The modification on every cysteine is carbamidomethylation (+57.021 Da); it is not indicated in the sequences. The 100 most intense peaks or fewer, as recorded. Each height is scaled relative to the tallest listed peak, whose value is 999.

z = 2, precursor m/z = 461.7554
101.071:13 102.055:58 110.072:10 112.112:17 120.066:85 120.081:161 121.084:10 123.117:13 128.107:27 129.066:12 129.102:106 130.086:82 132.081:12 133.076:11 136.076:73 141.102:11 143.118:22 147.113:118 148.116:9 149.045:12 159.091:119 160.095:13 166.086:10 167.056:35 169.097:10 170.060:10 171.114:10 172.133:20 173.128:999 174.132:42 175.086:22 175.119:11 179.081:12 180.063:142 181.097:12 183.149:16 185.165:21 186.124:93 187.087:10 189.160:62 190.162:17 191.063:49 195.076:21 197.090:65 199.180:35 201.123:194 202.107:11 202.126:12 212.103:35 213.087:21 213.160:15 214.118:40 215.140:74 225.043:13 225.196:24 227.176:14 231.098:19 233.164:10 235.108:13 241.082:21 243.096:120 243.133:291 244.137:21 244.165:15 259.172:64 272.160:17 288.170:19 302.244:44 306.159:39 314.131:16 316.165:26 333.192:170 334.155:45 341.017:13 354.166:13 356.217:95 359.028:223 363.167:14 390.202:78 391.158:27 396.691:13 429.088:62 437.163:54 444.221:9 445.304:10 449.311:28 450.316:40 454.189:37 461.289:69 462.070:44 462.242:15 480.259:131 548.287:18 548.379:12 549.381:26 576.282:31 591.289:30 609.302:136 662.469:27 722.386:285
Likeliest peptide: SLLEFWK
Est. probability: 0.99
Error: +0.3 ppm
Species: Danio rerio
Observed mass: 921.496 Da
Stretches of unproven order: S1-L2
Fragment annotation:
mz,ion
173.128,a2
243.133,int. LE
722.386,y5
201.123,b2
333.192,y2
120.081,imm F
609.302,y4
480.259,y3
159.091,imm W
147.113,y1
129.102,y1-H2O
356.217,int. LLE
130.086,y1-NH3
390.202,int. LEF
215.140,int. LE-CO
102.055,imm E
334.155,int. FW
174.132,a2 isotope
306.159,int. FW-CO
199.180,int. LL-CO
576.282,int. LEFW
591.289,y4-H2O
316.165,y2-NH3
244.137,int. LE isotope
227.176,int. LL
160.095,imm W isotope
202.126,b2 isotope
121.084,imm F isotope
148.116,y1 isotope

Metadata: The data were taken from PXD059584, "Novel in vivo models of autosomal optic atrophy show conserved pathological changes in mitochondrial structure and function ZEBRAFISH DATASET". The specimen is from Danio rerio. Experimental condition: material: larval heads. The peptides result from digestion with trypsin. The spectra were recorded on Q Exactive. Where isotope peaks gave a fragment's charge, it was converted to its singly charged m/z.